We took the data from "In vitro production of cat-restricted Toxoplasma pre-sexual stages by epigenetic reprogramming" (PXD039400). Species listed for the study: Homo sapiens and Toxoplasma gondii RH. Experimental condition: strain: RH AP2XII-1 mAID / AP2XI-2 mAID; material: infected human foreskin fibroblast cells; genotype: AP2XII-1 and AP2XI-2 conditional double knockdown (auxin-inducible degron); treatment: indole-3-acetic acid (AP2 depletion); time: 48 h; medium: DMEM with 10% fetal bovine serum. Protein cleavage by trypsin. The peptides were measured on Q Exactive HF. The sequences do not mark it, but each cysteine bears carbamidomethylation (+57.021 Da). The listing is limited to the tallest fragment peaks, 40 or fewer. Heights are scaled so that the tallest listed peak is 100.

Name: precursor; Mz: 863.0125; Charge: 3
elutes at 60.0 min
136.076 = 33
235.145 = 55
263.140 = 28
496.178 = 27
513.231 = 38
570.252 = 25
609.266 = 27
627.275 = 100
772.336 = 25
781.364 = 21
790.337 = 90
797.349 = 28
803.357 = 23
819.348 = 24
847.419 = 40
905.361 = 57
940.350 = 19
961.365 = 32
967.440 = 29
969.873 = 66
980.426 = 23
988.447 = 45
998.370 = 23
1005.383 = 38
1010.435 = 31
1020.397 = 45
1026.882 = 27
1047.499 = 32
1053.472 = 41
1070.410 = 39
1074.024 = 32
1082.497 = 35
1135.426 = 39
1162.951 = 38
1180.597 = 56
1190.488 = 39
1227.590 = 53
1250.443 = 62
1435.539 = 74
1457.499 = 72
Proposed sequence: VYGQSGGPGAGGAAGGADDDDYGGHDEL plus a sodium ion in place of a proton (+21.982 Da), site not determined [90%]
Species: Toxoplasma gondii
Peak labels: y(4) at 513.231, y(5) at 570.252, y(6) at 627.275, y(7) at 790.337, y(8) at 905.361, y(9) at 1020.397, y(10) at 1135.426, y(14) at 1457.499, y(21)²⁺ at 969.873, y(22)²⁺ at 998.370, y(23)²⁺ at 1026.882, y(24)²⁺ at 1070.410, y(26)²⁺ at 1162.951, b(2) at 263.140, b(12) at 988.447, y(6)-H2O at 609.266, y(7)-H2O at 772.336, a(2) at 235.145, imm(Y) at 136.076